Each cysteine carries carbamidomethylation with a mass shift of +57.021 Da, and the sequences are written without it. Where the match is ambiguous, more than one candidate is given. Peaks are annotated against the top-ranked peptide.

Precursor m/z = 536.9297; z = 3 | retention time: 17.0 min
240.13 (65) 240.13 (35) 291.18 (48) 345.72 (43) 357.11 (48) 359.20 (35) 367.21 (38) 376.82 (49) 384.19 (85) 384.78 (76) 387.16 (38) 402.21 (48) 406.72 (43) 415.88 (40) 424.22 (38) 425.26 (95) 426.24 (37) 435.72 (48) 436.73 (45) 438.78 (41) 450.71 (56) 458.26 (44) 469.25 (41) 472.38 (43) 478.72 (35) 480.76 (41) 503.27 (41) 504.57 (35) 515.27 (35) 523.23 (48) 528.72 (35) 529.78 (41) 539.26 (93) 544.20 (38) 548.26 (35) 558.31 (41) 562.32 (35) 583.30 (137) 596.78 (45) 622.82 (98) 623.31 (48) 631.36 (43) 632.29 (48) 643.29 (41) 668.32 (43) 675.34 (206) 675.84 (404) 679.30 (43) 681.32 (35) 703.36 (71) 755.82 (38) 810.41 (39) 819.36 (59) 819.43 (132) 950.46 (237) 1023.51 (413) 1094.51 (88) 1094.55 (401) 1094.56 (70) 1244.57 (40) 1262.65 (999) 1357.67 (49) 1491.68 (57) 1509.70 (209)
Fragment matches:
y3 +HIR: 425.26
y4 +H: 562.32
y6 +QE: 819.43
y8 +GF: 1023.51
y9 +A: 1094.55
y10++ +A: 583.30
y11 +P: 1262.65
y12++ +S: 675.34
y13 +C: 1509.70
b7: 643.29
y9-NH3++: 539.26
y11-H2O++: 622.82
y11-NH3++: 623.31
y13-H2O: 1491.68
int(PAA): 240.13
Leading candidate: VCSPAAGFQEHHIR - 99%
Monoisotopic mass: 1607.7627 Da | Error: +2.8 ppm | Matched intensity: 52% | Bonds covered: 10 of 13 | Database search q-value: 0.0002 | Protein match: Laminin subunit gamma-3 (Lamc3, Q9R0B6) | Organism: Mus musculus | Measured neutral mass: 1607.767 Da | Stretches of unproven order: Q9-E10, H12-R14

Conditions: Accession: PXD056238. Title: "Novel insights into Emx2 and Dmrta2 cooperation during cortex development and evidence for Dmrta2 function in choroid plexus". The material is from Mus musculus. Cleaved with trypsin. Data acquired on timsTOF Pro.